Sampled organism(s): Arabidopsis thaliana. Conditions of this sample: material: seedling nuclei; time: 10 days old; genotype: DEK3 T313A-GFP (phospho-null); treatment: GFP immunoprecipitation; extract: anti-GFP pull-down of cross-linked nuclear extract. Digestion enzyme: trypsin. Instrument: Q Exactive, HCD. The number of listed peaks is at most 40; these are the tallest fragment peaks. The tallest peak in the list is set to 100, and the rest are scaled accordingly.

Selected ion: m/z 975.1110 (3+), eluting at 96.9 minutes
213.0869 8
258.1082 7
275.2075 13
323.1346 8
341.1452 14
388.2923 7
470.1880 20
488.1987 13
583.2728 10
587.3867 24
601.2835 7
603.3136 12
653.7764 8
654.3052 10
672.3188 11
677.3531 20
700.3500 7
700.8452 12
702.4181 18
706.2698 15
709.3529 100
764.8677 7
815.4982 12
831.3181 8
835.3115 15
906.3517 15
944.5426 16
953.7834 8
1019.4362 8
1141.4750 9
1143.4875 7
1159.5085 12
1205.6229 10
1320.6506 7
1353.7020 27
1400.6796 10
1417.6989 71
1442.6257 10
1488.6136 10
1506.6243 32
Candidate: ETQELAKDEDM[+15.9949]AEPDNM[+15.9949]EIDAQIKK
Confidence in the match: 0.99
Mods: oxidation on M11 and oxidation on M17 | Elemental formula: C119H195N31O50S2 | Monoisotopic mass: 2922.3110 Da | Precursor mass error: +0.0 ppm | Share of listed intensity explained: 87% | Cleavages seen: 14 of 24 | Observed mass: 2922.311 Da | Order not shown by the fragments: E1-E4, K7-D10, A12-E13, N16-M17, A21-Q22
Labelled peaks: 213.09 (b2-H2O+) | 258.11 (internal QE) | 275.21 (y2+) | 341.15 (b3-H2O+) | 388.29 (y3+) | 470.19 (b4-H2O+) | 488.20 (b4+) | 583.27 (b5-H2O+) | 587.39 (y5+) | 601.28 (b5+) | 603.31 (y10++) | 653.78 (b11++) | 654.31 (b6-H2O+) | 672.32 (b6+) | 677.35 (y12-CH4SO++) | 700.35 (y12-H2O++) | 700.85 (y12-NH3++) | 702.42 (y6+) | 709.35 (y12++) | 764.87 (y13-H2O++) | 815.50 (y7+) | 944.54 (y8+) | 953.78 (prec-CH4SO+++) | 1159.51 (b10+) | 1205.62 (y10+) | 1320.65 (y11+) | 1353.70 (y12-CH4SO+) | 1400.68 (y12-NH3+) | 1417.70 (y12+) | 1442.63 (b13-CH4SO+) | 1488.61 (b13-H2O+) | 1506.62 (b13+)